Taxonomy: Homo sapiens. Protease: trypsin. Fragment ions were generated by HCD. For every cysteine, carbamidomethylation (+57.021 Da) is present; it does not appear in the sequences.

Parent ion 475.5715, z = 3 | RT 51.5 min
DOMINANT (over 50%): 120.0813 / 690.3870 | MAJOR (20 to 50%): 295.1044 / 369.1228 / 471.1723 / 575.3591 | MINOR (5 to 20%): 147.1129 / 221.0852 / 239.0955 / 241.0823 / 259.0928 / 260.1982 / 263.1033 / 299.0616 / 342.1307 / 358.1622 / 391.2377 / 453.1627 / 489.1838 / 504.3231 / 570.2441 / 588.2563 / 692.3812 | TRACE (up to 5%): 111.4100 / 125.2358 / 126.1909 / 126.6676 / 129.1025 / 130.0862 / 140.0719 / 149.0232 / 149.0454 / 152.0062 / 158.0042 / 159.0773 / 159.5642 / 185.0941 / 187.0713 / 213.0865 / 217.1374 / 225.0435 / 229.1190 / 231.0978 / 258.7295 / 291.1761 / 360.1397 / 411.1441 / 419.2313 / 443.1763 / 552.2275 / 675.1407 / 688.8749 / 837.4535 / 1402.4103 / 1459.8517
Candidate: ETEEVFDALMLK, 0.99
Mods: none; Molecular formula: C63H101N13O22S; Matched intensity: 68%; Bonds covered: 10 of 11; Species: Homo sapiens; Residues whose order the peaks leave open: E1-T2
Fragment ions:
y1	147.11
y2	260.20
y3	391.24
y4	504.32
y5	575.36
y6	690.39
y7	837.45
y7^2	419.23
b2	231.10
b3	360.14
b4	489.18
b5	588.26
y1-H2O	129.10
y1-NH3	130.09
b2-H2O	213.09
b3-H2O	342.13
b4-H2O	471.17
b5-H2O	570.24
internal DA-CO	159.08
internal DA	187.07
internal EV	229.12
internal EE-H2O	241.08
internal EE	259.09
internal FD	263.10
internal EEV	358.16
imm(F)	120.08